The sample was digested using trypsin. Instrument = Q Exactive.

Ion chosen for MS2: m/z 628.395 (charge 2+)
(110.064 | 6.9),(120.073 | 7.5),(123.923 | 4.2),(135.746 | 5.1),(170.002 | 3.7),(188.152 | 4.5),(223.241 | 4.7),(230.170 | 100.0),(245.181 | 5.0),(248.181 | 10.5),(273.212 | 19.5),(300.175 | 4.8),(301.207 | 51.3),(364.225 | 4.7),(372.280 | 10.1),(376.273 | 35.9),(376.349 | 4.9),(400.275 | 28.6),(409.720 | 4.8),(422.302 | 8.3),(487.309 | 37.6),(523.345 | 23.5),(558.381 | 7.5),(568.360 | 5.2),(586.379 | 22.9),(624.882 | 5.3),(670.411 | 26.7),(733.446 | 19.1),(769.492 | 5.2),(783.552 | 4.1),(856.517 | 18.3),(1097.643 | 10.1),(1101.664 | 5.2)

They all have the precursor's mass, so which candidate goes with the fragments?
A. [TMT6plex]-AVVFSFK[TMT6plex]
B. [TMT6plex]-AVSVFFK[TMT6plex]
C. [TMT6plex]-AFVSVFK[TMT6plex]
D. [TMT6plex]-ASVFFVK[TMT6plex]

B - [TMT6plex]-AVSVFFK[TMT6plex]. For the b and y ions, the match counts are 6 for A, 10 for B, 4 for C and 4 for D.

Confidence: 99%
Identified fragments:
376.273 y(1)
523.345 y(2)
670.411 y(3)
769.492 y(4)
856.517 y(5)
301.207 b(1)
400.275 b(2)
487.309 b(3)
586.379 b(4)
733.446 b(5)
568.360 b(4)-H2O
273.212 a(1)
372.280 a(2)
558.381 a(4)
230.170 intact tag